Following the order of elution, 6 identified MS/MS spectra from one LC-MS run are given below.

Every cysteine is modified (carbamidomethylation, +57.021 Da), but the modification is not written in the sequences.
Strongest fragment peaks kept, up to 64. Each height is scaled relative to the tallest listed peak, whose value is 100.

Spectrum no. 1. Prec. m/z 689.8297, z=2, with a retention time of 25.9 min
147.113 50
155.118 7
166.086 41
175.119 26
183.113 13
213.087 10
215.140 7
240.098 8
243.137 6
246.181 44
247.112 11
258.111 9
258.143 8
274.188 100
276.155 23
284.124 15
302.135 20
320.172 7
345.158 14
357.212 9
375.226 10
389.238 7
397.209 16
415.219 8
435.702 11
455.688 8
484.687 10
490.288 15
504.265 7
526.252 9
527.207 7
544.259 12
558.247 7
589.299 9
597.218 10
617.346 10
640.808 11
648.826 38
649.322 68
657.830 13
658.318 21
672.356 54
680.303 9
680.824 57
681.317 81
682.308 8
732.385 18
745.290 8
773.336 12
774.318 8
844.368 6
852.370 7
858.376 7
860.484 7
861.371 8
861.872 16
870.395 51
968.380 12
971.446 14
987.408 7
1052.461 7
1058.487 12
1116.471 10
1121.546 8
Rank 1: QEM[Oxidation]NKDLEEVK
Conf.: 0.99
Competing matches: -
Identified fragments: 147.113 = y1+ | 240.098 = b2-H2O+ | 246.181 = y2+ | 258.111 = b2+ | 357.212 = y3-H2O+ | 375.226 = y3+ | 504.265 = y4+ | 558.247 = b9-H2O++ | 617.346 = y5+ | 657.830 = prec-CH4SO++ | 680.824 = prec-H2O++ | 681.317 = prec-NH3++ | 732.385 = y6+ | 745.290 = b6-NH3+ | 858.376 = b7-NH3+ | 860.484 = y7+ | 987.408 = b8-NH3+ | 1116.471 = b9-NH3+ | 1121.546 = y9+

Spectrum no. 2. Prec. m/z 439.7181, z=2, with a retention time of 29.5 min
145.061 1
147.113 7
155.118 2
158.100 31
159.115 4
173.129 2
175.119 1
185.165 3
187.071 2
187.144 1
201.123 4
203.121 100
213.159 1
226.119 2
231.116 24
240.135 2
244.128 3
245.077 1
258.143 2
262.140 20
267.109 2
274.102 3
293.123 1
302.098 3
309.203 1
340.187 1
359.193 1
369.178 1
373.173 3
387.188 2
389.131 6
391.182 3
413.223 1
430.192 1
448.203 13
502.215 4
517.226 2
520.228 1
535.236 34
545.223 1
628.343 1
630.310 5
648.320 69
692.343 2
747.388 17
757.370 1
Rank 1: MVLSGEDK
Conf.: 0.99
Competing matches: -
Identified fragments: 145.061 = int(SG) | 147.113 = y1+ | 173.129 = int(LS-CO) | 185.165 = int(VL-CO) | 187.071 = int(GE) | 201.123 = int(LS) | 203.121 = a2+ | 213.159 = int(VL) | 231.116 = b2+ | 240.135 = int(LSG-H2O) | 244.128 = y2-H2O+ | 245.077 = int(ED) | 258.143 = int(LSG) | 262.140 = y2+ | 274.102 = int(SGE) | 302.098 = int(GED) | 373.173 = y3-H2O+ | 387.188 = int(LSGE) | 389.131 = int(SGED) | 391.182 = y3+ | 413.223 = b4-H2O+ | 430.192 = y4-H2O+ | 448.203 = y4+ | 517.226 = y5-H2O+ | 535.236 = y5+ | 630.310 = y6-H2O+ | 648.320 = y6+ | 747.388 = y7+

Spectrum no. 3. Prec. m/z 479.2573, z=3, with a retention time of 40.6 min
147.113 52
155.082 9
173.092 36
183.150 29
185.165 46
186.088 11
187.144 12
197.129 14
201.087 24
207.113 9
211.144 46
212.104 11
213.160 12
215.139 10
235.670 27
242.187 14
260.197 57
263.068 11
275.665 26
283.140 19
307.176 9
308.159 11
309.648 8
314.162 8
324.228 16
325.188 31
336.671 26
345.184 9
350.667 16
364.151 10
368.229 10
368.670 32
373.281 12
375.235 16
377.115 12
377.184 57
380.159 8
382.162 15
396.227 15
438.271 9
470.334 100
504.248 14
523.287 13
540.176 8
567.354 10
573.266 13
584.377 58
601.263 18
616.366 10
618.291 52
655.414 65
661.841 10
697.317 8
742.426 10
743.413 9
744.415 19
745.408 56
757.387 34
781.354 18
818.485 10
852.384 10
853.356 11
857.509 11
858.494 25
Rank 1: LKDM[Oxidation]NYANPIIK
Conf.: 0.99
Competing matches: -
Identified fragments: 147.113 = y1+ | 187.144 = y3++ | 235.670 = y4++ | 242.187 = b2+ | 260.197 = y2+ | 283.140 = int(ANP) | 309.648 = b5++ | 324.228 = int(PII) | 325.188 = int(NPI) | 373.281 = y3+ | 377.115 = int(DM[Oxidation]N) | 396.227 = int(ANPI) | 438.271 = int(NPII) | 470.334 = y4+ | 504.248 = b4+ | 540.176 = int(DM[Oxidation]NY) | 567.354 = y5-NH3+ | 584.377 = y5+ | 601.263 = b5-NH3+ | 618.291 = b5+ | 655.414 = y6+ | 661.841 = y11++ | 781.354 = b6+ | 818.485 = y7+ | 852.384 = b7+

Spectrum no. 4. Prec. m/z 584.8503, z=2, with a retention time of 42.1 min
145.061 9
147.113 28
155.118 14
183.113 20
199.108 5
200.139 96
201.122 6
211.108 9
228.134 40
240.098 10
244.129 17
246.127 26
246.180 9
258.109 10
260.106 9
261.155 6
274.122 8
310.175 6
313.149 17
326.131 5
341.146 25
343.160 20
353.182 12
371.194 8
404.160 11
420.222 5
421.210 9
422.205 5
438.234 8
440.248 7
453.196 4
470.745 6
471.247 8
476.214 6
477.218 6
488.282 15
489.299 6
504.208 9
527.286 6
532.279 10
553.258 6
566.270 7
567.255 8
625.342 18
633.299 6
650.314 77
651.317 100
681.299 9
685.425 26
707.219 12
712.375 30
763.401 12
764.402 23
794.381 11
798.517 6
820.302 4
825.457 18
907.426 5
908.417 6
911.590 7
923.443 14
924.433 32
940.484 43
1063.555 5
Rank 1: EQLLPVKDVK
Conf.: 0.90
Competing matches: -
Identified fragments: 147.113 = y1+ | 240.098 = b2-H2O+ | 246.180 = y2+ | 258.109 = b2+ | 353.182 = b3-H2O+ | 371.194 = b3+ | 489.299 = y4+ | 685.425 = y6+ | 798.517 = y7+ | 911.590 = y8+
Probably co-isolated: SGVCIPDQYK/2 at m/z 583.78, with 145.061 = b2+ | 244.129 = b3+ | 310.175 = y2+ | 404.160 = b4+ | 438.234 = y3+ | 553.258 = y4+ | 650.314 = y5+ | 763.401 = y6+

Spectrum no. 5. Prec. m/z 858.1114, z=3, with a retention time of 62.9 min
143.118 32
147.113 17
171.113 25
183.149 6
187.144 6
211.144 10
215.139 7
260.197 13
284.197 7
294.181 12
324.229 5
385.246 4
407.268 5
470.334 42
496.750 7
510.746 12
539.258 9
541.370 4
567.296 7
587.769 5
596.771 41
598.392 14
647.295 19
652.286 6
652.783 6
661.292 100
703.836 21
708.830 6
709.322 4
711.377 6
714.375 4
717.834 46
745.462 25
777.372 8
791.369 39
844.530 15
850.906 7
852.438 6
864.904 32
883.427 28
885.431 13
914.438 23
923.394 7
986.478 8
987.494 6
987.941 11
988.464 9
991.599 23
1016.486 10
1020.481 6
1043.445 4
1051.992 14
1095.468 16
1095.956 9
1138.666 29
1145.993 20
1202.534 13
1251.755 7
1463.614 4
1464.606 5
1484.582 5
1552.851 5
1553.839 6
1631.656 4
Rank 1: RPQTVEGDHGDEIFFVFGAPLLK
Conf.: 0.99
Competing matches: -
Identified fragments: 147.113 = y1+ | 183.149 = int(PL-CO) | 187.144 = y3++ | 211.144 = int(PL) | 260.197 = y2+ | 324.229 = int(PLL) | 470.334 = y4+ | 510.746 = b9++ | 539.258 = b10++ | 541.370 = y5+ | 587.769 = b11-H2O++ | 596.771 = b11++ | 598.392 = y6+ | 652.286 = b12-H2O++ | 652.783 = b12-NH3++ | 661.292 = b12++ | 708.830 = b13-H2O++ | 709.322 = b13-NH3++ | 711.377 = b6+ | 717.834 = b13++ | 745.462 = y7+ | 791.369 = b14++ | 844.530 = y8+ | 852.438 = prec-NH3+++ | 864.904 = b15++ | 883.427 = b8+ | 914.438 = b16++ | 987.494 = y18-NH3++ | 991.599 = y9+ | 1016.486 = b18++ | 1020.481 = b9+ | 1051.992 = b19++ | 1138.666 = y10+ | 1251.755 = y11+ | 1552.851 = y14+

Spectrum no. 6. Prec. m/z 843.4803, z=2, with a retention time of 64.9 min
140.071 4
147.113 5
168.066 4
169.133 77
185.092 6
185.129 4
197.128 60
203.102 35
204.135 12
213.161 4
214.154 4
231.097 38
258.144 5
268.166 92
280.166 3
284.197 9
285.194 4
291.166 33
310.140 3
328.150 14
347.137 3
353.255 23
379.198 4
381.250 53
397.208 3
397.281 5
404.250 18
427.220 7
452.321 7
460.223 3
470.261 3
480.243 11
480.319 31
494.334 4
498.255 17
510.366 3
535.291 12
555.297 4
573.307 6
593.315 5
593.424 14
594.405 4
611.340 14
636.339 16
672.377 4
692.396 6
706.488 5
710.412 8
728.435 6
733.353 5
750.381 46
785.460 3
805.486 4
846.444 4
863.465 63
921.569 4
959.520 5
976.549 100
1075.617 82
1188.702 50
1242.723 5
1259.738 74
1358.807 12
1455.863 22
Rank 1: TEPVALVLLNTMLSGK
Conf.: 0.99
Competing matches: -
Identified fragments: 147.113 = y1+ | 169.133 = int(PV-CO) | 185.129 = int(AL) | 197.128 = int(PV) | 203.102 = a2+ | 204.135 = y2+ | 213.161 = int(LV) | 231.097 = b2+ | 258.144 = int(LSG) | 268.166 = int(PVA) | 284.197 = int(VAL) | 291.166 = y3+ | 310.140 = b3-H2O+ | 328.150 = b3+ | 347.137 = int(NTM) | 381.250 = int(PVAL) | 397.208 = int(EPVA) | 397.281 = int(ALVL) | 404.250 = y4+ | 427.220 = b4+ | 460.223 = int(LNTM) | 470.261 = a5+ | 480.243 = b5-H2O+ | 480.319 = int(PVALV) | 498.255 = b5+ | 535.291 = y5+ | 611.340 = b6+ | 636.339 = y6+ | 692.396 = b7-H2O+ | 710.412 = b7+ | 728.435 = y14++ | 733.353 = y7-NH3+ | 750.381 = y7+ | 805.486 = b8-H2O+ | 846.444 = y8-NH3+ | 863.465 = y8+ | 959.520 = y9-NH3+ | 976.549 = y9+ | 1075.617 = y10+ | 1188.702 = y11+ | 1242.723 = y12-NH3+ | 1259.738 = y12+ | 1358.807 = y13+ | 1455.863 = y14+

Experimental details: This one is from Mus musculus. The study asks how loss of the intracellular protein disulphide isomerase ERp5 (Pdia6) affects platelet ER stress and secretion, using mice with a platelet-specific ERp5 knockout (Pf4Cre+/ERp5fl/fl) and wild-type controls. Platelet lysates and thrombin-activated releasates were profiled by label-free proteomics. Experimental condition: genotype: wild type; material: platelet releasate; treatment: thrombin 0.5 U/ml; time: 5 min; sex: male. Proteins were subjected to digestion with trypsin. Acquisition details: instrument Q Exactive HF, fragmentation HCD.